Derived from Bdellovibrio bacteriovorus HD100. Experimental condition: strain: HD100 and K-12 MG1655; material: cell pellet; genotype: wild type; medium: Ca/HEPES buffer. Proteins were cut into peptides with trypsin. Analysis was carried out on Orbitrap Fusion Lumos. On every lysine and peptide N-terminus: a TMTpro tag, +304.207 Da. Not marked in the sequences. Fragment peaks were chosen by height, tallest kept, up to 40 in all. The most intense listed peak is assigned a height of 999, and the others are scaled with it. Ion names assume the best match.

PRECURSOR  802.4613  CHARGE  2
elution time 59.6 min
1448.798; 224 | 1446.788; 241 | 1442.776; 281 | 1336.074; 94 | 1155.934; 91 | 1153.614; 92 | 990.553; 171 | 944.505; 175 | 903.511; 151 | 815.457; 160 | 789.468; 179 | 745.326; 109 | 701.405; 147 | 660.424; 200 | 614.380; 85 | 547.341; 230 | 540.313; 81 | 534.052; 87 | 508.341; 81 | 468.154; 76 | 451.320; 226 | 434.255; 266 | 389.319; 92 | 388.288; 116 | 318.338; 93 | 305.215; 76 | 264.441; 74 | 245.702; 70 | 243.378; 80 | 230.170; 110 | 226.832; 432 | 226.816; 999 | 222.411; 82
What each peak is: 451.320 -> y1, 614.380 -> y2, 701.405 -> y3, 815.457 -> y4, 944.505 -> y5, 434.255 -> b1, 547.341 -> b2, 660.424 -> b3, 789.468 -> b4, 903.511 -> b5, 990.553 -> b6, 1153.614 -> b7, 305.215 -> cleaved tag
Hits:
  ELIENSYK (confident, 99%)
Chemical formula: C60[13C]14H120N12[15N]4O22 | Theoretical neutral mass: 1602.9114 Da | Precursor mass error: -2.1 ppm | Intensity explained: 38% | Backbone bonds with an ion: 7 of 7 | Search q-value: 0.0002 | Measured neutral mass: 1602.908 Da